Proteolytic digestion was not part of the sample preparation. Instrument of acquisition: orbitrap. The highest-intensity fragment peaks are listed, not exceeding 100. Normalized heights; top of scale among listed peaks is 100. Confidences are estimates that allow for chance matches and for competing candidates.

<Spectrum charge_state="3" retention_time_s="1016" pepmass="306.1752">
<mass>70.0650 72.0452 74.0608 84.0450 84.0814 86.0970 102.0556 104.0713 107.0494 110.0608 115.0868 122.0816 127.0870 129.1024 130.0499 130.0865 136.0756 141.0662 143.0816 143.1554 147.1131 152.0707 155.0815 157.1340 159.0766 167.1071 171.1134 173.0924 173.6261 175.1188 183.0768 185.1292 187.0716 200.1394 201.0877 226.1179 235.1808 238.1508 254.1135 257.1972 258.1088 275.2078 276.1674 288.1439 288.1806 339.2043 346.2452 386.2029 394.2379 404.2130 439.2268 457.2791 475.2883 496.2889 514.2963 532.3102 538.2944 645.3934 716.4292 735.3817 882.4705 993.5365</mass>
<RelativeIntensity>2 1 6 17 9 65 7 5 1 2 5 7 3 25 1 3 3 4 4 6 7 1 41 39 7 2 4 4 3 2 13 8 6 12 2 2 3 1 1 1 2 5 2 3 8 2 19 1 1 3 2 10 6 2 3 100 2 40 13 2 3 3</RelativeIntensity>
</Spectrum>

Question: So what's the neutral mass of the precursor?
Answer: 915.504 Da, i.e. (m/z − 1.00728) × 3.

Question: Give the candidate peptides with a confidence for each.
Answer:
- EAALGEAKK [99%]

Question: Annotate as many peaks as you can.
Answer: 147.1131 (y1); 74.0608 (y1++); 275.2078 (y2); 346.2452 (y3); 173.6261 (y3++); 475.2883 (y4); 238.1508 (y4++); 532.3102 (y5); 645.3934 (y6); 716.4292 (y7); 394.2379 (y8++); 201.0877 (b2); 129.1024 (y1-H2O); 130.0865 (y1-NH3); 257.1972 (y2-H2O); 457.2791 (y4-H2O); 514.2963 (y5-H2O); 183.0768 (b2-H2O); 254.1135 (b3-H2O); 102.0556 (a1); 173.0924 (a2); 115.0868 (AA-CO internal); 143.0816 (AA internal); 157.1340 (AL-CO internal); 159.0766 (GE-CO internal); 171.1134 (LG internal); 185.1292 (AL internal); 187.0716 (GE internal); 200.1394 (AK internal); 258.1088 (GEA internal); 386.2029 (GEAK internal); 84.0450 (imm. E-H2O); 84.0814 (imm. K-NH3); 86.0970 (imm. L/I)

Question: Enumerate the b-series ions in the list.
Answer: b2.

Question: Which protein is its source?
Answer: Prelamin-A/C (LMNA, P02545), residues 173 to 181.

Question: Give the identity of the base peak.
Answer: m/z 532.3102 is y5: the last 5 residues (GEAKK), charge 1+.

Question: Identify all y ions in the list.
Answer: y1, y2, y3, y4, y5, y6, y7 and y8.